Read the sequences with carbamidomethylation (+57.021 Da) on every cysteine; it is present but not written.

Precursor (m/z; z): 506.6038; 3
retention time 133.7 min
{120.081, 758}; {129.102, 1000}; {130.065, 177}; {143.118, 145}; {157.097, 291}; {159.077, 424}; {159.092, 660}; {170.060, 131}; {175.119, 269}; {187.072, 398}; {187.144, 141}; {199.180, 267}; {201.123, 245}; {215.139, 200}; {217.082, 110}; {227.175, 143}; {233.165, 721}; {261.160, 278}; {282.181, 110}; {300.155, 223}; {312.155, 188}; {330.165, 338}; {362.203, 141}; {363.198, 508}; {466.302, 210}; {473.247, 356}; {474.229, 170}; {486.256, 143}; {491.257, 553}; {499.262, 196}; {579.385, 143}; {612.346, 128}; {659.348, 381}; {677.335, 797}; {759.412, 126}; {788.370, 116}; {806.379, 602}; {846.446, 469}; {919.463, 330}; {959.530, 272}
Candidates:
1) GVITDILEWQTSR (very high, 99%)
Elemental formula: C67H108N18O22 | Calculated monoisotopic mass: 1516.7886 Da | Share of listed intensity explained: 54% | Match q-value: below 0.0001 | Protein match: acetyl-CoA carboxylase (acaca, A0A8C4HG19) | Position in protein: 2282-2294 | Taxon: Dicentrarchus labrax
Peaks accounted for: a2+ at 129.102, b2+ at 157.097, Imm-W at 159.092, y1+ at 175.119, int. IT-CO at 187.144, int. IL-CO at 199.180, int. IT at 215.139, int. TD at 217.082, int. IL at 227.175, y5-H2O++ at 330.165, y3+ at 363.198, y4-H2O+ at 473.247, y4-NH3+ at 474.229, b5+ at 486.256, y4+ at 491.257, y5+ at 677.335, y6-H2O+ at 788.370, y6+ at 806.379, y7+ at 919.463

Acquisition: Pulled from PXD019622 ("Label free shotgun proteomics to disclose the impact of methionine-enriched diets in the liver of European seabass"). The sample was taken from Dicentrarchus labrax. Conditions of this sample: material: liver; time: 85 days of feeding. Digestion protease: trypsin. Analysis was carried out on Q Exactive.